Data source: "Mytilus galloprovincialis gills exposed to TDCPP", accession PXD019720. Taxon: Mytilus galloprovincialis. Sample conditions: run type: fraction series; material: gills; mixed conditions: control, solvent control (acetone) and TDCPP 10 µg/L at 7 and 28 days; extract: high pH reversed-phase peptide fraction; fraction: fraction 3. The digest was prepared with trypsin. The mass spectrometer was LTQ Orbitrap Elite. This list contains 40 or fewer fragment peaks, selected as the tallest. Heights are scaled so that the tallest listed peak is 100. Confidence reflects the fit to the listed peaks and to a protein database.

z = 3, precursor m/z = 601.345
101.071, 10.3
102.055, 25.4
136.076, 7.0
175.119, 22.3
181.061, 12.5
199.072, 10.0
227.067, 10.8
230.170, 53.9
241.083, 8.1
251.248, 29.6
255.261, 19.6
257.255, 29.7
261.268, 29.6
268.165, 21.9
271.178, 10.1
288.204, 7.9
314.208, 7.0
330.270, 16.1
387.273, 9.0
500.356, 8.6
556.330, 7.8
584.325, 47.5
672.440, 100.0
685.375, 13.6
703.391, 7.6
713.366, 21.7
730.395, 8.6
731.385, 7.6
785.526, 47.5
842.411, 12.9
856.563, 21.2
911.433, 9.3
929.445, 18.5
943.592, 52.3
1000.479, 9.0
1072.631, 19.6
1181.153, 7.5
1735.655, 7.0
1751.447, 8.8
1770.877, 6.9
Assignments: [(101.071, "a1"), (102.055, "immonium E"), (175.119, "y1"), (227.067, "b2-NH3"), (230.170, "intact tag"), (271.178, "y2-NH3"), (288.204, "y2"), (314.208, "int. TIV"), (387.273, "y3"), (500.356, "y4"), (584.325, "b3-NH3"), (672.440, "y6"), (713.366, "b4-NH3"), (730.395, "b4"), (785.526, "y7"), (842.411, "b5-NH3"), (856.563, "y8"), (929.445, "b6-NH3"), (943.592, "y9"), (1000.479, "b7-NH3"), (1072.631, "y10")]
Proposed peptides: {"QDK(+229.16)EESAIATIVIR": 0.99}
Monoisotopic mass: 1801.0148 Da
Explained intensity: 67%
Backbone bonds with an ion: 9 of 13
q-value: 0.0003
Species: Mytilus galloprovincialis
Precursor neutral mass: 1801.013 Da
Stretches of unproven order: Q1-E4, A9-T10